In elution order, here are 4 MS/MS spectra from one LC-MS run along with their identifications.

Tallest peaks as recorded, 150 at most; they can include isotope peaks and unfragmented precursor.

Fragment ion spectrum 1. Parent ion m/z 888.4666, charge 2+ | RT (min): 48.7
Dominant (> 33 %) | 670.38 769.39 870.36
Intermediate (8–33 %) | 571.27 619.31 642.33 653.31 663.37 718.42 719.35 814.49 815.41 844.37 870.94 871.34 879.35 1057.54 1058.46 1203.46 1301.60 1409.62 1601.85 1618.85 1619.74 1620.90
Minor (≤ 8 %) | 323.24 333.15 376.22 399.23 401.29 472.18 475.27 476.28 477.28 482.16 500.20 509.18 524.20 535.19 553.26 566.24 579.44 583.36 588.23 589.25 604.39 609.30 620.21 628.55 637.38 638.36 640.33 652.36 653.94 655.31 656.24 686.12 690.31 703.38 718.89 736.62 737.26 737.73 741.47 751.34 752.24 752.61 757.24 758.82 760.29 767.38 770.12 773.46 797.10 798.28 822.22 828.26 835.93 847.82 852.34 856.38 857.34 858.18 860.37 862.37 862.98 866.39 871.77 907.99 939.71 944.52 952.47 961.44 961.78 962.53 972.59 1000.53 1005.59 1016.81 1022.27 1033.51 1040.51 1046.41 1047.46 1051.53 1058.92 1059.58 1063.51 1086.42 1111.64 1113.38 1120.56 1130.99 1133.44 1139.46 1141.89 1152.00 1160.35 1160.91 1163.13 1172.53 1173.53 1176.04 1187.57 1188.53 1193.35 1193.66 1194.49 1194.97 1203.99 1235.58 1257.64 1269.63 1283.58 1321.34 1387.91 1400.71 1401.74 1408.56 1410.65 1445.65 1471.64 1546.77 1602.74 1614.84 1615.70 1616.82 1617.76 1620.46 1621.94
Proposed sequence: (tmtpro)-AVQDGSVPEAQVDR picked at isotope +1 (confidence 98%)
Modified residues: a TMTpro tag on the N-terminus; Calculated monoisotopic mass: 1773.9182 Da; Explained intensity: 15%; Cleavages seen: 8 of 13; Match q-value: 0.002; Protein's organism: Streptomyces formicae
Annotation: y5 at 588.23 | y7 +PE at 814.49 | y10 +GSV at 1057.54 | y11 +D at 1172.53 | b1 +(tmtpro)-A at 376.22 | b2 +V at 475.27 | b4 +QD at 718.42 | b6 +GS at 862.37 | b7 +V at 961.44 | b8 +P at 1058.46 | b9 +E at 1187.57 | y5-17 at 571.27 | y12-17 at 1283.58 | b6-18 at 844.37 | b7-17 at 944.52

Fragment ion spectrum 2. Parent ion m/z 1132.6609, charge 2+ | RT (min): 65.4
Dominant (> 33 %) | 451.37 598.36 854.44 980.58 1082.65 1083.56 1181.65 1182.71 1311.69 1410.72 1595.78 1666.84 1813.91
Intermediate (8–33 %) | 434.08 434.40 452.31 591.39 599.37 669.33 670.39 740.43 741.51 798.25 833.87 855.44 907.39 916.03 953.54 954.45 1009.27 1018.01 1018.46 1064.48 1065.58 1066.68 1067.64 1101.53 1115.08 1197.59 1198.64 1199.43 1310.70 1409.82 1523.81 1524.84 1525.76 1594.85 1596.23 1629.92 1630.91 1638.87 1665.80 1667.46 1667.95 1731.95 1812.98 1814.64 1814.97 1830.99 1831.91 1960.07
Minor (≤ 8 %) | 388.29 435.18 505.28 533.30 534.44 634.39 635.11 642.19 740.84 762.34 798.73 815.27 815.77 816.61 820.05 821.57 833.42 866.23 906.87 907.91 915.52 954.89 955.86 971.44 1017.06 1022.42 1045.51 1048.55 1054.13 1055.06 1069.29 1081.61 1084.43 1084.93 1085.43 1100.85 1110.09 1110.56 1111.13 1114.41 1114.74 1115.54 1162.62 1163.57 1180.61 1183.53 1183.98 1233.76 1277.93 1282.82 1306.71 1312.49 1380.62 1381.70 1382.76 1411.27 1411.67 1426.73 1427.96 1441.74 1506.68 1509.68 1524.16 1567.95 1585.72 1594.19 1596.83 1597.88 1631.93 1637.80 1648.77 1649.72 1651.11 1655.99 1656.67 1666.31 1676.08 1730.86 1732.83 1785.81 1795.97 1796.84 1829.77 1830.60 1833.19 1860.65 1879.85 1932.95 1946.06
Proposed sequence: (tmtpro)-EVTK(tmtpro)DEVNAAFK(tmtpro) picked at isotope +1 (confidence 99%)
Modified residues: a TMTpro tag on the N-terminus, a TMTpro tag on K4 and a TMTpro tag on K12; Calculated monoisotopic mass: 2262.3041 Da; Explained intensity: 42%; Cleavages seen: 11 of 11; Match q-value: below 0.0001; Protein's organism: Streptomyces formicae
Annotation: y1 +K(tmtpro) at 451.37 | y2 +F at 598.36 | y3 +A at 669.33 | y4 +A at 740.43 | y5 +N at 854.44 | y6 +V at 953.54 | y7 +E at 1082.65 | y8 +D at 1197.59 | y9 +K(tmtpro) at 1629.92 | y11^2+ +VT at 916.03 | b2 +(tmtpro)-EV at 533.30 | b3 +T at 634.39 | b4 +K(tmtpro) at 1066.68 | b5 +D at 1181.65 | b6 +E at 1310.70 | b7 +V at 1409.82 | b8 +N at 1523.81 | b9 +A at 1594.85 | b10 +A at 1665.80 | b11 +F at 1812.98 | y7-17 at 1065.58 | y8-17 at 1180.61 | b4-18 at 1048.55 | b5-18 at 1163.57 | b11-17 at 1795.97 | a2 at 505.28 | y1 13C at 452.31 | y2 13C at 599.37 | y3 13C at 670.39 | y5 13C at 855.44 | y6 13C at 954.45 | b4 13C at 1067.64 | b5 13C at 1182.71 | y9 13C at 1630.91 | b11-17 13C at 1796.84

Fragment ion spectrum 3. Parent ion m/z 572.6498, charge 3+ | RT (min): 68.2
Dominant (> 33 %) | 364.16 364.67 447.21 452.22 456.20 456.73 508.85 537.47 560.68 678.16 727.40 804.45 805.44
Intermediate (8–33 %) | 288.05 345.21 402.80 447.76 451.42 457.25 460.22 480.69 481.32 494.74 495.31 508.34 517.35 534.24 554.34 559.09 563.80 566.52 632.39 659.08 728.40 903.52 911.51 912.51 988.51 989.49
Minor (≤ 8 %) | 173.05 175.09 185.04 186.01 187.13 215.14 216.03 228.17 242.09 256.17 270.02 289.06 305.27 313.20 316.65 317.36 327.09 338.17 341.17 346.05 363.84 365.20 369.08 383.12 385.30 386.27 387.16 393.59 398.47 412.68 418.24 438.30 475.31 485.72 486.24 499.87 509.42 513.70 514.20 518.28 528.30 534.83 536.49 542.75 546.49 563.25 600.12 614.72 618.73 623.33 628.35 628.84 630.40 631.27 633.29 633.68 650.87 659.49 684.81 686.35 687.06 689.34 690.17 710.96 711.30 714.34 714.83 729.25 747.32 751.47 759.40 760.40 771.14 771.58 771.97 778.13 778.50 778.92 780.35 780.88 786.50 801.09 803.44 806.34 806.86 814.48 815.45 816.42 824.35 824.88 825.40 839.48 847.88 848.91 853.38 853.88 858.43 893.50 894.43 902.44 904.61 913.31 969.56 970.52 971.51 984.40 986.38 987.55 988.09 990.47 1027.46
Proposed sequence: (tmtpro)-LVDGDPSPAVDGLR picked at isotope +1 (confidence 99%)
Modified residues: a TMTpro tag on the N-terminus; Calculated monoisotopic mass: 1713.9222 Da; Explained intensity: 39%; Cleavages seen: 11 of 13; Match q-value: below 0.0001; Protein's organism: Streptomyces formicae
Annotation: y2 +LR at 288.05 | y3 +G at 345.21 | y4 +D at 460.22 | y6 +AV at 630.40 | y7 +P at 727.40 | y7^2+ at 364.16 | y8 +S at 814.48 | y9 +P at 911.51 | y9^2+ at 456.20 | y10^2+ +D at 513.70 | b1 +(tmtpro)-L at 418.24 | b2 +V at 517.35 | b3 +D at 632.39 | b4 +G at 689.34 | b5 +D at 804.45 | b5^2+ at 402.80 | b6^2+ +P at 451.42 | b7 +S at 988.51 | b7^2+ at 494.74 | b7-18 at 970.52 | precursor-18^3+ at 566.52 | b2 13C at 518.28 | y6 13C at 631.27 | b4 13C at 690.17 | y7 13C at 728.40 | b5 13C at 805.44 | y8 13C at 815.45 | y9 13C at 912.51 | b7-18 13C at 971.51

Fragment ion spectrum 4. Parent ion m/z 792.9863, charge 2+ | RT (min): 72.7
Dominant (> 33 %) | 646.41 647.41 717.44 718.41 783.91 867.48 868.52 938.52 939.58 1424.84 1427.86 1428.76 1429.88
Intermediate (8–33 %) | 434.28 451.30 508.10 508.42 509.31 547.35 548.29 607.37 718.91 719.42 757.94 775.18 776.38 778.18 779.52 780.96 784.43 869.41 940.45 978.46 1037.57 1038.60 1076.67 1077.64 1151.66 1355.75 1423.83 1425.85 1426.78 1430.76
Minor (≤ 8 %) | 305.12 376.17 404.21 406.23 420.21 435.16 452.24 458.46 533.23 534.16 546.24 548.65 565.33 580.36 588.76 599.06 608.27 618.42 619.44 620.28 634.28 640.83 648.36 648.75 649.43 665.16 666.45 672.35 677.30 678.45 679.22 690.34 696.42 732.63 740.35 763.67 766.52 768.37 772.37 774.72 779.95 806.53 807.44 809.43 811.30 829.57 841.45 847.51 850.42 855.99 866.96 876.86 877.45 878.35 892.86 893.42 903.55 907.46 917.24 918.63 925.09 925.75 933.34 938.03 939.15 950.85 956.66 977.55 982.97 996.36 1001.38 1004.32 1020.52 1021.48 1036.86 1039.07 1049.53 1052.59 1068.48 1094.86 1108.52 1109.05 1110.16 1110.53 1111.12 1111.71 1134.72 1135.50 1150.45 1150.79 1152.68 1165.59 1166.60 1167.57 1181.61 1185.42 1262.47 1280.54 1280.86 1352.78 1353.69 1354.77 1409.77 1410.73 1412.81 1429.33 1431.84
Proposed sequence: (tmtpro)-ELVAPYVGK(tmtpro) picked at isotope +1 (confidence 99%)
Modified residues: a TMTpro tag on the N-terminus and a TMTpro tag on K9; Calculated monoisotopic mass: 1582.9580 Da; Explained intensity: 28%; Cleavages seen: 7 of 8; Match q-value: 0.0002; Protein's organism: Streptomyces formicae
Annotation: y1 +K(tmtpro) at 451.30 | y2 +G at 508.42 | y3 +V at 607.37 | y5 +PY at 867.48 | y6 +A at 938.52 | y7 +V at 1037.57 | y8 +L at 1150.79 | b1 +(tmtpro)-E at 434.28 | b2 +L at 547.35 | b3 +V at 646.41 | b4 +A at 717.44 | b6 +PY at 977.55 | b7 +V at 1076.67 | a1 at 406.23 | a3 at 618.42 | precursor-18^2+ at 783.91 | b1 13C at 435.16 | y1 13C at 452.24 | y3 13C at 608.27

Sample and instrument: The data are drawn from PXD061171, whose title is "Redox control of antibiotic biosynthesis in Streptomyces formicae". Organism: Streptomyces formicae. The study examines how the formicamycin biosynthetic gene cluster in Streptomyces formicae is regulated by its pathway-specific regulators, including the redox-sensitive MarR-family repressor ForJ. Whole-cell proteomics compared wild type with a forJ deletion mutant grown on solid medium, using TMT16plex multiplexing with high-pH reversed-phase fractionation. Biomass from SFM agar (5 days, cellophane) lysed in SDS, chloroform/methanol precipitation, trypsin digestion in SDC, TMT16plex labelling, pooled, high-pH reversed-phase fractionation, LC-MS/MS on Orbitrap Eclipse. Experimental condition: material: whole-cell biomass; medium: SFM agar; time: 5 days growth. The proteins underwent trypsin digestion. Which instrument and fragmentation? Orbitrap Eclipse and CID. MS2 resolution: low (0.5 m/z tolerance).